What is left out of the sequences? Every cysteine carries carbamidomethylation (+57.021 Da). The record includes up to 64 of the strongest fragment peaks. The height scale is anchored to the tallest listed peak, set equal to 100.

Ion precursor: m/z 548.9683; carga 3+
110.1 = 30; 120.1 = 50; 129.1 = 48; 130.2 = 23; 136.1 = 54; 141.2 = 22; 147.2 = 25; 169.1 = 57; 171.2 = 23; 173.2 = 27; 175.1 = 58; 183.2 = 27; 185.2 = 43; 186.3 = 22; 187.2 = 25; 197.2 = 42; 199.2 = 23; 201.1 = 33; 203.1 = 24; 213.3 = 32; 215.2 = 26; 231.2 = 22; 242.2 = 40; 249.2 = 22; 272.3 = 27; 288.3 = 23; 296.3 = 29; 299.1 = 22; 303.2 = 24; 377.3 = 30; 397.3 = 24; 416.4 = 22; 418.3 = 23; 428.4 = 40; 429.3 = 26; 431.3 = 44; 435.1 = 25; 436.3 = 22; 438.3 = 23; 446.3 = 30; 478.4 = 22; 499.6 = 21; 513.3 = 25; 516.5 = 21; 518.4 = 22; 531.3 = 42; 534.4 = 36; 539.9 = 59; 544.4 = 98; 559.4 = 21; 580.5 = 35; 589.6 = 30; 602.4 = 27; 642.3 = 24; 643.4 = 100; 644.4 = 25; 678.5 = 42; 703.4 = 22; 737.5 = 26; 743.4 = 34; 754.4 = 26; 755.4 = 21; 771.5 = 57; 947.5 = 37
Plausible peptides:
1. TEQSTLTLQVLQQR | secure, 99%
Monoisotopic mass: 1643.8842 Da
Backbone bonds with an ion: 8 of 13
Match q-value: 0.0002
Neutral mass: 1643.883 Da
Assigned peaks:
y5 643.4
y4 544.4
y1 175.1
y6 771.5
y3 431.3
b4 446.3
y5 iso1 644.4
a2 203.1
b6-H2O 642.3
y2 303.2
b2 231.2

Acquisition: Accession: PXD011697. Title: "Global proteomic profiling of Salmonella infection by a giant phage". Sampled organism(s): Salmonella phage SPN3US. Conditions of this sample: material: cells; medium: M9CA medium with glucose. Peptides were generated by digestion with trypsin. Analysis was carried out on Orbitrap Fusion Lumos. MS2 resolution: low (0.5 m/z tolerance).